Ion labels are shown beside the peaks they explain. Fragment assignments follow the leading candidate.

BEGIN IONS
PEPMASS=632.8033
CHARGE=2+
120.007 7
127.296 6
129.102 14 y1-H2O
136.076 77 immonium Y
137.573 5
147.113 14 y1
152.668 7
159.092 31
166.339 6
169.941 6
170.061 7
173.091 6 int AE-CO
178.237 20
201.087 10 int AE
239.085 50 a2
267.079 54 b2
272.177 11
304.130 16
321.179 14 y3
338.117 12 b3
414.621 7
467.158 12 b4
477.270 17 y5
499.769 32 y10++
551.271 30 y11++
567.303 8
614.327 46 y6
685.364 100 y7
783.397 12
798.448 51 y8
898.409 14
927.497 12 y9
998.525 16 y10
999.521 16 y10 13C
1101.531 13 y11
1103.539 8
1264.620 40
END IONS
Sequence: YCAEIAHGVSSK (confidence 99%)
Modified residues: none | Formula: C54H85N15O18S | Theoretical neutral mass: 1263.5918 Da | Mass error: +0.2 ppm | Bond coverage: 9 of 11 | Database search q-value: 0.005 | Measured neutral mass: 1263.592 Da

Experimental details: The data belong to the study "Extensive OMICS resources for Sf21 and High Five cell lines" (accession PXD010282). The study's record names Spodoptera frugiperda and Trichoplusia ni. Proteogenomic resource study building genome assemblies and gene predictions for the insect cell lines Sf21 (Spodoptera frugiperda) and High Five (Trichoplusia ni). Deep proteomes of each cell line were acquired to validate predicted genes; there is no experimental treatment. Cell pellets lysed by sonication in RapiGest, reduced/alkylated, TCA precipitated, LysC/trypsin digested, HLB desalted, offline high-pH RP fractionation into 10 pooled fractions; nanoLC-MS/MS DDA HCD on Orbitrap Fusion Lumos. Sample details: strain: High Five; material: cells; extract: tryptic peptides, high pH reversed-phase prefractionated; method: MaxQuant Andromeda peak list, HCD FTMS. Proteolysis: trypsin. Charge deconvolution was applied to those fragments whose charge was readable.